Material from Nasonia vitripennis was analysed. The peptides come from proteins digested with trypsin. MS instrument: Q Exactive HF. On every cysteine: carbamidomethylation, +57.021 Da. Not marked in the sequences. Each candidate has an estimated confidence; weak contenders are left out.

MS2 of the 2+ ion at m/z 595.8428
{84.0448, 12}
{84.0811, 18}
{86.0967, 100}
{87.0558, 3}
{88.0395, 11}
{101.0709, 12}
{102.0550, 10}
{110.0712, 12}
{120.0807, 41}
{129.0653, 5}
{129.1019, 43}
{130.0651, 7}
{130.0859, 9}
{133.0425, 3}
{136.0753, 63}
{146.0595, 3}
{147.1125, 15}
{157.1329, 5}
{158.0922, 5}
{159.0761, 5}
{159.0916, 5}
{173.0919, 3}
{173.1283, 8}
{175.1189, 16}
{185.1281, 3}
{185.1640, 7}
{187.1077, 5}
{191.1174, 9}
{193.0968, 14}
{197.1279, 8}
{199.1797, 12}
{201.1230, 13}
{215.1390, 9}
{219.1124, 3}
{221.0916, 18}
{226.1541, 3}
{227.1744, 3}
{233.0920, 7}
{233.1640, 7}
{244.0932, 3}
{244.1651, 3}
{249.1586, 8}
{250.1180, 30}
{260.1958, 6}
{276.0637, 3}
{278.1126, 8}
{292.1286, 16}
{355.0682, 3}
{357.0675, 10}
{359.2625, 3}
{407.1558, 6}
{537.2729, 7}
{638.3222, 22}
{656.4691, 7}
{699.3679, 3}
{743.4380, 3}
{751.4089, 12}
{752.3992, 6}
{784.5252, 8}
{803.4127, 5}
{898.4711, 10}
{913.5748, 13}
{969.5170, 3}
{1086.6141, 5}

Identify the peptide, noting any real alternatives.
NYEQALLVLK
Estimated probability: 99%

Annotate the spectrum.
| m/z | ion |
|---|---|
| 84.0448 | Imm-E-H2O |
| 84.0811 | Imm-K-NH3 |
| 86.0967 | Imm-L/I |
| 87.0558 | a1+ |
| 101.0709 | Imm-Q |
| 102.0550 | Imm-E |
| 129.1019 | y1-H2O+ |
| 130.0859 | y1-NH3+ |
| 136.0753 | Imm-Y |
| 147.1125 | y1+ |
| 250.1180 | a2+ |
| 260.1958 | y2+ |
| 278.1126 | b2+ |
| 359.2625 | y3+ |
| 407.1558 | b3+ |
| 656.4691 | y6+ |
| 784.5252 | y7+ |
| 913.5748 | y8+ |
Likely co-fragmented peptide: GYAFITFTNR/2 at m/z 595.30, with y1+ 175.1189, b2+ 221.0916, b3+ 292.1286, y4+ 537.2729, y5+ 638.3222, y6+ 751.4089, y7+ 898.4711, y8+ 969.5170